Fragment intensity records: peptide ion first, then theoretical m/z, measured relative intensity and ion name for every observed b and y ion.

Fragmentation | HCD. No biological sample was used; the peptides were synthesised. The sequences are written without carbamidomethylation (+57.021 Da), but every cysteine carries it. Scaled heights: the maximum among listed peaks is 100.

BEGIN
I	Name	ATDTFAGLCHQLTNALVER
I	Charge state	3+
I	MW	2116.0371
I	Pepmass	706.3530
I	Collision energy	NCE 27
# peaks
173.092   26 [b2]
175.119   7 [y1]
288.119   8 [b3]
304.162   5 [y2]
389.167   18 [b4]
403.230   6 [y3]
516.314   6 [y4]
536.235   7 [b5]
587.351   6 [y5]
590.825   10 [y10++]
607.272   5 [b6]
664.294   2 [b7]
670.841   18 [y11++]
701.394   10 [y6]
727.383   8 [y12++]
755.893   66 [y13++]
791.412   100 [y14++]
802.442   17 [y7]
864.946   59 [y15++]
907.449   3 [b17++]
915.470   45 [y16++]
972.983   82 [y17++]
1023.507   7 [y18++]
1043.584   8 [y9]
1180.643   4 [y10]
1340.674   4 [y11]
END

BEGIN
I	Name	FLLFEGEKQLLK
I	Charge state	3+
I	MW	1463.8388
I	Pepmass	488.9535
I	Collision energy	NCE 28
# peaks
147.113   4 [y1]
187.144   1 [y3++]
260.197   2 [y2]
261.160   18 [b2]
373.281   1 [y3]
374.244   2 [b3]
408.253   2 [y7++]
472.774   5 [y8++]
501.340   1 [y4]
546.308   25 [y9++]
602.850   100 [y10++]
629.434   2 [y5]
659.392   26 [y11++]
815.499   6 [y7]
944.541   7 [y8]
1091.609   2 [y9]
END

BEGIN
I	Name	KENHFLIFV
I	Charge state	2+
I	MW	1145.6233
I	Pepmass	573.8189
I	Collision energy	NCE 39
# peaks
118.086   22 [y1]
255.127   7 [b4++]
258.145   3 [b2]
265.155   100 [y2]
328.661   49 [b5++]
372.188   5 [b3]
378.239   1 [y3]
385.203   61 [b6++]
441.745   10 [b7++]
445.250   2 [y7++]
509.247   68 [b4]
656.315   53 [b5]
769.399   70 [b6]
882.483   25 [b7]
1029.552   2 [b8]
END

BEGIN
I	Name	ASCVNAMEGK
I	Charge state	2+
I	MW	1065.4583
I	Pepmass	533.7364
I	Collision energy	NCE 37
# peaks
147.113   57 [y1]
159.076   42 [b2]
204.134   63 [y2]
319.107   19 [b3]
333.177   50 [y3]
464.217   35 [y4]
535.254   47 [y5]
649.297   100 [y6]
748.366   67 [y7]
908.396   19 [y8]
END

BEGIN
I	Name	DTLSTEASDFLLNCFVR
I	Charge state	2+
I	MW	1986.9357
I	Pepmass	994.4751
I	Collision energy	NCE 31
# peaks
175.119   36 [y1]
217.082   33 [b2]
274.187   12 [y2]
330.166   24 [b3]
417.198   17 [b4]
421.256   16 [y3]
581.286   29 [y4]
647.288   8 [b6]
695.329   76 [y5]
718.325   14 [b7]
808.413   79 [y6]
921.497   46 [y7]
1068.566   53 [y8]
1183.593   35 [y9]
1270.625   100 [y10]
1341.662   91 [y11]
1470.705   43 [y12]
1571.752   25 [y13]
1658.784   26 [y14]
END